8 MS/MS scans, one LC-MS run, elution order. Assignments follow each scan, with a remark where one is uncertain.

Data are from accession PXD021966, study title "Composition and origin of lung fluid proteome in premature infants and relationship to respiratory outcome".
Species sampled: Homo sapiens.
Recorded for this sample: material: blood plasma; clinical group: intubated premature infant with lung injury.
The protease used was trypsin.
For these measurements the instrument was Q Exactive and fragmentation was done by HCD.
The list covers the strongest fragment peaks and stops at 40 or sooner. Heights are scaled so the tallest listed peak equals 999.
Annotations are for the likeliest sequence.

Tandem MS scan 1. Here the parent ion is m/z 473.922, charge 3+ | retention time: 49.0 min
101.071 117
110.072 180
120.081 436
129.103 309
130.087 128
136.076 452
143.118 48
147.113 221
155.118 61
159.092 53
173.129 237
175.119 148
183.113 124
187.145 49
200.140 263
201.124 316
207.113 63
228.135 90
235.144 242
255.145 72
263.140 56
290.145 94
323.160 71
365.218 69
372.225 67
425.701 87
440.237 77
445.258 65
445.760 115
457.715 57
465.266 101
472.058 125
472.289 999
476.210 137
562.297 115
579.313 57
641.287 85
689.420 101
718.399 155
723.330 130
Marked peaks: 147.11 is y1+ +K, 579.31 is y10++, 263.14 is b2+ +VY, 129.10 is y1-H2O+, 130.09 is y1-NH3+, 200.14 is y2-H2O+, 201.12 is y2-NH3+, 235.14 is a2+, 136.08 is imm Y
Likeliest peptide: VYSLND(cam)DLKPAK
Probability correct: 10%
Alternative assignments: VYSLNDD(cam)LKPAK 10%; VYSLNDDLK(cam)PAK 10%; something unlisted 70%

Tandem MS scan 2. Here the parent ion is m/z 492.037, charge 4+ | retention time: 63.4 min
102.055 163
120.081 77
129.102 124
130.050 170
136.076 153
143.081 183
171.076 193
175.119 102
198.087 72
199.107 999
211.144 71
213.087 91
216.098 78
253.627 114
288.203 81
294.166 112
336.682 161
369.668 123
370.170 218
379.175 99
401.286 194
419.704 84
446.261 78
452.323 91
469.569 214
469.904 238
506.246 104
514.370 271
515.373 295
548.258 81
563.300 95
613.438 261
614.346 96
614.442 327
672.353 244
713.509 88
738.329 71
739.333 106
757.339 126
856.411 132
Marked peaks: none made
Likeliest peptide: unassigned

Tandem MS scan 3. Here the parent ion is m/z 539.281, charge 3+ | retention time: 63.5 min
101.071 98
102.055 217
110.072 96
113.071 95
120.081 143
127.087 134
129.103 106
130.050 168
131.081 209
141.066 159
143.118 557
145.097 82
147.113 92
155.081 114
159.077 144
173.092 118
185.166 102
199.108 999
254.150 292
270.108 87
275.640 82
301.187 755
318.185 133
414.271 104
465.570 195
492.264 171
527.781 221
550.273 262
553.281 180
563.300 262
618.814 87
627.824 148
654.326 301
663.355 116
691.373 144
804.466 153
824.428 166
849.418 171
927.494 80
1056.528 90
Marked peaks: 147.11 is y1+ +K, 553.28 is y4+ +FQM, 654.33 is y5+ +T, 824.43 is y7+ +GL, 550.27 is b4+, 275.64 is b4++, 663.36 is b5+ +L, 849.42 is b7+ +EG, 129.10 is y1-H2O+, 143.12 is a1+, 101.07 is imm Q, 102.06 is imm E, 110.07 is imm H, 120.08 is imm F
Likeliest peptide: (cam)-LNHQLEGLTFQMK
Probability correct: 40%
Alternative assignments: LNH(cam)QLEGLTFQMK 30%; something unlisted 30%

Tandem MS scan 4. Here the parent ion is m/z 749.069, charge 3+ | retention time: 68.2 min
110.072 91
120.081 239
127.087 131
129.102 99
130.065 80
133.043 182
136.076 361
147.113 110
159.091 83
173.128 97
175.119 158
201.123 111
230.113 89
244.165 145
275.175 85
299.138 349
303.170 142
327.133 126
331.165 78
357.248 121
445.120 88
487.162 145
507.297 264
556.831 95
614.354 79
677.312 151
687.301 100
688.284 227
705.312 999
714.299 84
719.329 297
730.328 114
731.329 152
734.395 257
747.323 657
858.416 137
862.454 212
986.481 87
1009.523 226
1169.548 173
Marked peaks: 147.11 is y1+ +K, 357.25 is y3+ +PL, 614.35 is y6+ +GAE, 858.42 is y8+ +DE, 986.48 is y9+ +Q, 201.12 is b2+ +VT, 507.30 is b10++, 556.83 is b11++ +V, 129.10 is y1-H2O+, 173.13 is a2+, 110.07 is imm H, 120.08 is imm F
Likeliest peptide: VTIALHHGLAVFQDEGAEPLK
Probability correct: 90%
Alternative assignments: none found

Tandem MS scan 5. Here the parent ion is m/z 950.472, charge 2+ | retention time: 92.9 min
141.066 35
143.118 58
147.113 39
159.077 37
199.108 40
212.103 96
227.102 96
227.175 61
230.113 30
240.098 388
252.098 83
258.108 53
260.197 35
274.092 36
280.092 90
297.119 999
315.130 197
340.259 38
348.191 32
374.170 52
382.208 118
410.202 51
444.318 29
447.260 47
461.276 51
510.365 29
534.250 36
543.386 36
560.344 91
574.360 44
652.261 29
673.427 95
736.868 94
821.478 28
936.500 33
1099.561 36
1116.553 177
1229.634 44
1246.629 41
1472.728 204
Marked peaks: 147.11 is y1+ +K, 260.20 is y2+ +I, 444.32 is y4+ +AL, 543.39 is y5+ +V, 821.48 is y7+ +YD, 936.50 is y8+ +D, 1099.56 is y9+ +Y, 1246.63 is y10+ +F, 1472.73 is y12+ +PE, 736.87 is y12++, 258.11 is b2+ +E(cam)A, 315.13 is b3+ +G, 240.10 is b2-H2O+, 297.12 is b3-H2O+, 410.20 is b4-H2O+, 159.08 is a1+, 230.11 is a2+, 199.11 is internal PE-CO, 227.10 is internal PE, 227.18 is internal LI, 374.17 is internal PEF, 652.26 is internal PEFYD
Likeliest peptide: E(cam)AGIPEFYDYDVALIK
Probability correct: 45%
Alternative assignments: (cam)-EAGIPEFYDYDVALIK 20%; something unlisted 35%

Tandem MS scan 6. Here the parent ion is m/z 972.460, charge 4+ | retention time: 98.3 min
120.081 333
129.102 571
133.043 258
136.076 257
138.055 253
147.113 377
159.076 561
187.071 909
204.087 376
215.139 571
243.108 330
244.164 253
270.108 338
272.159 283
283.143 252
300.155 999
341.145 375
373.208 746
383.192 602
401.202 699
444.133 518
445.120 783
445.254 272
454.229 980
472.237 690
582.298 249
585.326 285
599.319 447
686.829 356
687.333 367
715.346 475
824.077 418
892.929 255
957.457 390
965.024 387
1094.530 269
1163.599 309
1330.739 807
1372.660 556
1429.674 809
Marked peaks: none made
Likeliest peptide: no confident match

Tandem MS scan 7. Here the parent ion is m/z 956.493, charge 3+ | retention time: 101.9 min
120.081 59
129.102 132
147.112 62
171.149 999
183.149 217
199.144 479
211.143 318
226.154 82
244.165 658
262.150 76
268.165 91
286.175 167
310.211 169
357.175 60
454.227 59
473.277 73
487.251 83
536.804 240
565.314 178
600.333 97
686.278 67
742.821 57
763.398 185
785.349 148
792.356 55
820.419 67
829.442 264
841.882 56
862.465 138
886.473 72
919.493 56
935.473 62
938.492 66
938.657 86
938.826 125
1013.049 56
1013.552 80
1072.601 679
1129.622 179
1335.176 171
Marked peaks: 147.11 is y1+ +K, 244.17 is y2+ +P, 487.25 is y4+ +QD, 600.33 is y5+ +I, 763.40 is y6+ +Y, 862.47 is y7+ +V, 1072.60 is y9+ +PL, 536.80 is y9++, 1335.18 is y22++, 199.14 is b2+ +VV, 286.18 is b3+ +S, 785.35 is b13++, 129.10 is y1-H2O+, 226.15 is y2-H2O+, 268.17 is b3-H2O+, 171.15 is a2+, 183.15 is internal PL-CO, 211.14 is internal PL, 310.21 is internal PLV, 357.18 is internal LNE, 454.23 is internal PLNE, 473.28 is internal PLVY, 120.08 is imm F
Likeliest peptide: VVSMDENFH(cam)PLNELIPLVYIQDPK
Probability correct: 20%
Alternative assignments: VVSMDENFHPLNE(cam)LIPLVYIQDPK 5%; VVSMDE(cam)NFHPLNELIPLVYIQDPK 5%; VVSMD(cam)ENFHPLNELIPLVYIQDPK 5%; something unlisted 65%

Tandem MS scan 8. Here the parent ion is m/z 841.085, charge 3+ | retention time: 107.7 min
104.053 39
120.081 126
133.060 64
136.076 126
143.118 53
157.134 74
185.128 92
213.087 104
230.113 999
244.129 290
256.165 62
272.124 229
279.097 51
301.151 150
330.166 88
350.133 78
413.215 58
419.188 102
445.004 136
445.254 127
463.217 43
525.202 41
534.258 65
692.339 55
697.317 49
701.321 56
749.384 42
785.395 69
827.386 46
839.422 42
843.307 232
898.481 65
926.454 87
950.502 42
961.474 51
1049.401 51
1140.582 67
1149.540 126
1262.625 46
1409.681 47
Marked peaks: 133.06 is y1+ +N, 230.11 is y2+ +P, 301.15 is y3+ +A, 185.13 is b2+ +AI, 256.17 is b3+ +A, 827.39 is b9+, 926.45 is b10+ +V, 1140.58 is b12+ +TL, 213.09 is y2-NH3+, 157.13 is a2+, 279.10 is internal YD, 330.17 is internal TLD, 350.13 is internal YDA, 463.22 is internal DAYL, 136.08 is imm Y
Likeliest peptide: AIAANEADAVTLDAGLVYDAYLAPN
Probability correct: 90%
Alternative assignments: none found